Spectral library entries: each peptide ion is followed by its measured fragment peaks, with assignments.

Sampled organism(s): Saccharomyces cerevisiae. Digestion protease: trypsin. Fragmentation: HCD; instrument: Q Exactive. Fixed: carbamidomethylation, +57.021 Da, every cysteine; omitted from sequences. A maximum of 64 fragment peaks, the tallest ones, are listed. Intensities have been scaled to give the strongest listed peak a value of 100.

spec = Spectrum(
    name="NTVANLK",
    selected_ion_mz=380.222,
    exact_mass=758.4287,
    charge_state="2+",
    peakList=[(58.066,10),(60.045,21),(70.030,8),(70.066,15),(72.082,36,"imm. V"),(74.061,18,"imm. T"),(84.045,12),(84.082,26,"imm. K-NH3"),(86.097,52,"imm. L/I"),(87.056,58,"a1"),(88.040,25),(96.879,6),(110.072,11),(117.066,12),(120.058,7),(120.081,7),(129.066,12),(129.102,34,"y1-H2O"),(130.087,14,"y1-NH3"),(136.076,31),(143.082,23),(143.118,15),(145.061,13),(147.113,41,"y1"),(171.076,27),(173.129,11,"int(TV-CO)"),(183.113,21,"int(TV-H2O)"),(186.087,9,"int(AN)"),(188.103,45,"a2"),(198.088,11,"b2-H2O"),(200.139,6),(201.124,7,"int(TV)"),(207.113,8),(211.108,9),(216.098,28,"b2"),(237.087,8),(242.186,8,"y2-H2O"),(246.181,5),(248.602,9),(253.118,9),(254.149,21),(260.088,6),(260.198,22,"y2"),(269.162,7),(270.144,9),(272.676,6,"y5^2+"),(275.626,29),(285.156,16,"int(VAN)"),(297.155,6,"b3-H2O"),(298.138,11,"b3-NH3"),(328.193,11),(336.128,18),(341.183,16),(348.706,40),(363.194,9),(371.217,26,"precursor-H2O^2+"),(371.711,22,"precursor-NH3^2+"),(374.239,21,"y3"),(445.278,100,"y4"),(491.146,11),(544.345,62,"y5"),(645.394,10,"y6"),(655.378,13),(673.388,6)]
)
Est. probability: 0.99